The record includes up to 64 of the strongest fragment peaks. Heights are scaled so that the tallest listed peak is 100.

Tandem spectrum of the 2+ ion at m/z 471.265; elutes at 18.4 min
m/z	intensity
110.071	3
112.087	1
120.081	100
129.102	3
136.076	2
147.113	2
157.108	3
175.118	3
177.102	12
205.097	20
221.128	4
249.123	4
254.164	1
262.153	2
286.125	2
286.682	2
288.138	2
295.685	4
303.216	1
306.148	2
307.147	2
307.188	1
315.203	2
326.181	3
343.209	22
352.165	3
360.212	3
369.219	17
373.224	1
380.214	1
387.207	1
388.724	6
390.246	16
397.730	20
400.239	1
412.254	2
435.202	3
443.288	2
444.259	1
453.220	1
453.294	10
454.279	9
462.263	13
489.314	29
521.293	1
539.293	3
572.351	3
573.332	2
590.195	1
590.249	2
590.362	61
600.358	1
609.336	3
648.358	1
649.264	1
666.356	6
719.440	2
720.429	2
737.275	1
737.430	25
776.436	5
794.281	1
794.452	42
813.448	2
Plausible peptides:
  FGFTVSRK (firm)
Molecular formula: C44H68N12O11
Intensity explained: 83%
Protein: 3-isopropylmalate dehydrogenase (leuB, B2UQ84)
Position in protein: 35-42
Species: Akkermansia muciniphila
Marked peaks: 120.081 immonium F; 590.362 y(5); 794.452 y(7); 489.314 y(4); 737.430 y(6); 343.209 int. VSR; 397.730 y(7) 2+; 205.097 b(2); 369.219 y(6) 2+; 390.246 y(3); 462.263 p-H2O 2+; 177.102 a(2); 388.724 y(7)-H2O 2+; 776.436 y(7)-H2O; 249.123 int. FT; 221.128 int. FT-CO; 295.685 y(5) 2+; 360.212 y(6)-H2O 2+; 435.202 b(4)-H2O; 352.165 b(3); 129.102 y(1)-H2O; 572.351 y(5)-H2O; 147.113 y(1); 573.332 y(5)-NH3; 286.682 y(5)-H2O 2+; 303.216 y(2); 112.087 immonium R-NH3; 444.259 int. TVSR

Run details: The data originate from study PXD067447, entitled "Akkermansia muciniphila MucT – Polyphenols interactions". Material from Akkermansia muciniphila ATCC BAA-835 was analysed. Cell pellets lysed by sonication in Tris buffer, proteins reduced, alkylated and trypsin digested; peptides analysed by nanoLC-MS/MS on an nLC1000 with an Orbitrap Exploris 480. Sample conditions: strain: MucT (ATCC BAA-835); material: cells; medium: basal medium; treatment: vehicle control; time: 12 h. Digest: trypsin. Acquired on Orbitrap Exploris 480 with HCD.